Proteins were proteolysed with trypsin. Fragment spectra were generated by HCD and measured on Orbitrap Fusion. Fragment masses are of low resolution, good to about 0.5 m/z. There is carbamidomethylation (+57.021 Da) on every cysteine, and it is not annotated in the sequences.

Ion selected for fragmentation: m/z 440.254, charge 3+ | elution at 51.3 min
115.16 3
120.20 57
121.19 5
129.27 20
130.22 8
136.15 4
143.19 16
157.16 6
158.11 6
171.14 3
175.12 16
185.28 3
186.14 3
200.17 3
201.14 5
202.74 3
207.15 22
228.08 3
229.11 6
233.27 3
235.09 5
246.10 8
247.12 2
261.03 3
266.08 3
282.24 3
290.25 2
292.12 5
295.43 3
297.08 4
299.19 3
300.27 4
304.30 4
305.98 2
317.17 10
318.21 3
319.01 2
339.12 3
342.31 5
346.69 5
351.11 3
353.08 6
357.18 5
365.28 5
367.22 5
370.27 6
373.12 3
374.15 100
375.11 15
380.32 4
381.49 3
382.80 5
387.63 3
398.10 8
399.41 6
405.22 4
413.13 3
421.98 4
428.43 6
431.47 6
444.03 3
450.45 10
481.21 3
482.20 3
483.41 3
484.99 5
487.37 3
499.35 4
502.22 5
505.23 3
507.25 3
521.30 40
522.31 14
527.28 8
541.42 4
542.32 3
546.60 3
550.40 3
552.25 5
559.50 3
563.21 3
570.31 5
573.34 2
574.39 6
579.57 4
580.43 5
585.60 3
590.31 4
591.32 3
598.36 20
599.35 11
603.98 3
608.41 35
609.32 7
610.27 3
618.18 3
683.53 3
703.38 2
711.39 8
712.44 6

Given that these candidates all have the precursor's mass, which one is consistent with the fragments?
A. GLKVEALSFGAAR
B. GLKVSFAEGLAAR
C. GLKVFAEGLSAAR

It is A, GLKVEALSFGAAR.

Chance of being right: 0.99
Interpreted peaks: 175.12 y_1, 246.10 y_2, 317.17 y_3, 374.15 y_4, 521.30 y_5, 608.41 y_6, 171.14 b_2, 527.28 b_5, 598.36 b_6, 711.39 b_7, 143.19 a_2, 120.20 immonium F, 375.11 y_4 M+1, 522.31 y_5 M+1, 609.32 y_6 M+1